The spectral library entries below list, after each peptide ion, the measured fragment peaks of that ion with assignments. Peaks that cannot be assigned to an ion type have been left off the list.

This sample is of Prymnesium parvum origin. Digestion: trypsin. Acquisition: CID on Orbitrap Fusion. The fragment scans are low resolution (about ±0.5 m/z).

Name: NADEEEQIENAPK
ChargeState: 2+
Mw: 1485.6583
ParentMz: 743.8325
mzs: [244.15, 283.16, 301.15, 315.19, 429.24, 430.18, 541.22, 558.27, 671.39, 688.28, 734.86, 782.41, 799.22, 799.62, 816.21, 901.36, 911.40, 912.36, 928.49, 1057.53, 1155.40, 1172.48, 1186.55, 1226.45, 1243.47, 1301.66]
intensities: [59, 15, 9, 35, 52, 29, 14, 100, 73, 36, 81, 10, 27, 26, 27, 15, 11, 26, 69, 62, 11, 33, 45, 24, 85, 55]
ion: ["y2", "b3-H2O", "b3", "y3", "y4", "b4", "b5-H2O or y5-NH3", "y5", "y6", "b6", "p-H2O 2+", "y7-NH3", "b7-NH3", "y7", "b7", "a8", "b8-H2O or y8-NH3", "b8-NH3", "y8", "y9", "b10-NH3", "b10", "y10", "b11-NH3", "b11", "y11"]
Probability correct: 0.99